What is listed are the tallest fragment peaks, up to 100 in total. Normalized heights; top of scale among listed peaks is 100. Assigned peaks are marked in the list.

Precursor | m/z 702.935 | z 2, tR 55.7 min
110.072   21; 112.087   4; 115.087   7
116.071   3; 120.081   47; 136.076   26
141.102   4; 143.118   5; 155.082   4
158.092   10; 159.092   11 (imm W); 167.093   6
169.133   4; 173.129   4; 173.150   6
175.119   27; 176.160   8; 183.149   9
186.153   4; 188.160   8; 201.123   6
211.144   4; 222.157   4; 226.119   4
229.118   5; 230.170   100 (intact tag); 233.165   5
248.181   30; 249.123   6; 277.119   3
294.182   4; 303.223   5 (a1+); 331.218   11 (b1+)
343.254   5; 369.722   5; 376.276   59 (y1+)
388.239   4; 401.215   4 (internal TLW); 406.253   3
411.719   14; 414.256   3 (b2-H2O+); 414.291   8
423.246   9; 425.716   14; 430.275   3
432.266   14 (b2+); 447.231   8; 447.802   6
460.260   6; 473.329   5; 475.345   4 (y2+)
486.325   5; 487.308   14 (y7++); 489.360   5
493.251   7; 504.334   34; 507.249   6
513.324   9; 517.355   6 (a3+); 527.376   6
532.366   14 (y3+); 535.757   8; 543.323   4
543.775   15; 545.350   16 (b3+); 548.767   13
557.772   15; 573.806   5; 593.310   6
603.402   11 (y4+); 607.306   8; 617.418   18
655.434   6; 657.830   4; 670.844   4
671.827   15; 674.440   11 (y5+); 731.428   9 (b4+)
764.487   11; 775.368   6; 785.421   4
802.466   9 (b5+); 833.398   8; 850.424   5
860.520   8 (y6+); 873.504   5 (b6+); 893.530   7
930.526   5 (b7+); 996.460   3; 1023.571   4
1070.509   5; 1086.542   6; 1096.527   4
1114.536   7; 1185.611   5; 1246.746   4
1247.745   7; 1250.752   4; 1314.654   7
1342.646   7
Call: (+229.16)-TTLWAAGVK(+229.16)
Estimated probability: 99%
Calculated monoisotopic mass: 1403.8542 Da; Intensity explained: 32%; Bonds covered: 8 of 8; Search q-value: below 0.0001; Neutral mass: 1403.855 Da; Residues whose order the peaks leave open: none

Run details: Taxon: Synechococcus elongatus PCC 7942 = FACHB-805. Recorded for this sample: strain: PCC 7942. Cleavage enzyme: trypsin. Instrument for these spectra: Q Exactive HF.